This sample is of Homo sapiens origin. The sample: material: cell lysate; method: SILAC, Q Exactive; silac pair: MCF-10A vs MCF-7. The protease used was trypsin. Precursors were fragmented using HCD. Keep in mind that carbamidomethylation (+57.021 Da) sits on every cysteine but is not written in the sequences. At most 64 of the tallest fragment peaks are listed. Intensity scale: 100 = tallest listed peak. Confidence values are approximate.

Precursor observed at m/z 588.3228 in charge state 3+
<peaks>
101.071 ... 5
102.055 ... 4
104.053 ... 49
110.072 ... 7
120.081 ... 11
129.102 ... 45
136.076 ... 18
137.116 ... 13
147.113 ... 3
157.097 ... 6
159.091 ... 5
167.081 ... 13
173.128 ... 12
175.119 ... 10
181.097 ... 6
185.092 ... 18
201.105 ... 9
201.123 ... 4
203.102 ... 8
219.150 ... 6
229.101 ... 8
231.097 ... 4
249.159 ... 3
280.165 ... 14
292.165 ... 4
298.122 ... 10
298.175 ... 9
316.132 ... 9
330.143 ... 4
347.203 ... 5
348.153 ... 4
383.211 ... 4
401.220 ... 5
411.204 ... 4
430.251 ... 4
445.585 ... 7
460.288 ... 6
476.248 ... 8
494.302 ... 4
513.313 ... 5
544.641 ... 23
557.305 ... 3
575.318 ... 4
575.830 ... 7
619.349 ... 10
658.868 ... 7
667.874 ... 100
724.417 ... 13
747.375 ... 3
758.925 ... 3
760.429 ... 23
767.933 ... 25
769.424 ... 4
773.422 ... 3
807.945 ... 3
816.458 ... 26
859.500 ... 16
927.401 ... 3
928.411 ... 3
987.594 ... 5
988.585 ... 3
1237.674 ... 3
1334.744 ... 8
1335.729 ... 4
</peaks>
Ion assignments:
175.12 → y1+ +R
347.20 → y3+ +AT
460.29 → y4+ +I
760.43 → y7+ +GDK
859.50 → y8+ +V
430.25 → y8++
987.59 → y9+ +K
494.30 → y9++
575.83 → y10++ +Y
619.35 → y11++ +S
1334.74 → y12+ +P
667.87 → y12++
724.42 → y13++ +L
767.93 → y14++ +S
816.46 → y15++ +P
544.64 → y15+++
229.10 → b2+ +MP
316.13 → b3+ +S
658.87 → y12-H2O++
758.93 → y14-H2O++
807.95 → y15-NH3++
298.12 → b3-H2O+
411.20 → b4-H2O+
201.11 → a2+
129.10 → int VG-CO
157.10 → int VG
167.08 → int PS-H2O
173.13 → int SL-CO
185.09 → int PS
201.12 → int SL
280.17 → int PSL-H2O
292.17 → int YK
298.18 → int PSL
330.14 → int PSY-H2O
348.15 → int PSY
476.25 → int PSYK
575.32 → int PSYKV
104.05 → Imm-M
136.08 → Imm-Y
Sequences that fit:
  MPSLPSYKVGDKIATR (confidence 0.98)
Mods: none
Elemental formula: C78H131N21O23S
Calculated mass: 1761.9447 Da
Precursor error: +1.0 ppm
Bond coverage: 12 of 15
Protein: Transketolase (TKT, P29401)
Organism: Homo sapiens
Measured neutral mass: 1761.947 Da
Order not fixed by the main ion series: G10-K12, A14-T15